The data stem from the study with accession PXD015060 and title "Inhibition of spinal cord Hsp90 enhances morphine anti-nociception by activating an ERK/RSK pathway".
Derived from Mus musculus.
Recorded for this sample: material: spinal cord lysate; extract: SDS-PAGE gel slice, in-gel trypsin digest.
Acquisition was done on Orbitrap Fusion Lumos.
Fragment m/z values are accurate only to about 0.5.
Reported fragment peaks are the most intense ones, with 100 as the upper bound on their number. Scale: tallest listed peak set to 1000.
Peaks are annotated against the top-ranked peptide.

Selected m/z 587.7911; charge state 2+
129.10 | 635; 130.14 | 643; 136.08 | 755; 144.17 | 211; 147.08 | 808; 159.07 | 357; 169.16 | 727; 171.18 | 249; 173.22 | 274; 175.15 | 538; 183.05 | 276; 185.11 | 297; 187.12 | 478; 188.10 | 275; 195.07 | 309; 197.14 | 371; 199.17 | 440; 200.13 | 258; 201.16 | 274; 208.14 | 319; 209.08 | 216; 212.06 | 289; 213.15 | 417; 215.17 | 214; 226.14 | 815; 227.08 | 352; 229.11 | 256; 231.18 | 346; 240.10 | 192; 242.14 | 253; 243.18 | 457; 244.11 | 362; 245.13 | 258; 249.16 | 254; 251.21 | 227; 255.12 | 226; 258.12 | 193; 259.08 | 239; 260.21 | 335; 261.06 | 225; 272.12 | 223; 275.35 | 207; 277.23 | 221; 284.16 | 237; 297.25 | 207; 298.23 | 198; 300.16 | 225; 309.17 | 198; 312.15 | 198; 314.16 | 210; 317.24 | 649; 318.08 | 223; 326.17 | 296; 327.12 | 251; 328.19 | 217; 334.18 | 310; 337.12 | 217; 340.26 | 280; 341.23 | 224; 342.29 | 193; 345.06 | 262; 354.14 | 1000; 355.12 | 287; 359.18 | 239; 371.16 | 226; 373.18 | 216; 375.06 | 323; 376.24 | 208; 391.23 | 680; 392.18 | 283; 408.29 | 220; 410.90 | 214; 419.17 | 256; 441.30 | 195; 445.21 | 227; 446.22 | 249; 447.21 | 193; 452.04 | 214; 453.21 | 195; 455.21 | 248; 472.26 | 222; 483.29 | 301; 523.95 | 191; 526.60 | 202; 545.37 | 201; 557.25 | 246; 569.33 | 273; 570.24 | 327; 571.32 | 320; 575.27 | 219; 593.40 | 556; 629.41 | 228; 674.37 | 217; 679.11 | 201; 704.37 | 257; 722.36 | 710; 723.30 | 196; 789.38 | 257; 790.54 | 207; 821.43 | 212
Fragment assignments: y1 +K 147.08, y2 +L 260.21, y3 +G 317.24, y4 +E 446.22, y5 +F 593.40, y6 +E 722.36, y7 +V 821.43, b2 +(-17.03)-QN 226.14, b3 +Q 354.14, b4 +V 453.21, y1-H2O 129.10, y3-NH3 300.16, y6-H2O 704.37, b3-NH3 337.12, a3 326.17, b3 iso1 355.12, y6 iso1 723.30
Top candidate: (-17.03)-QNQVEFEGLK (0.99)
Mods: ammonia loss on the N-terminus | Formula: C52H79N13O18 | Calculated monoisotopic mass: 1173.5666 Da | Mass error: +0.9 ppm | Backbone bonds with an ion: 8 of 9 | From protein: Protein bicaudal D homolog 2 (Bicd2, Q921C5) | Position in protein: 200-209 | Protein's organism: Mus musculus | Measured neutral mass: 1173.568 Da | Residues the ladder does not order: Q1-N2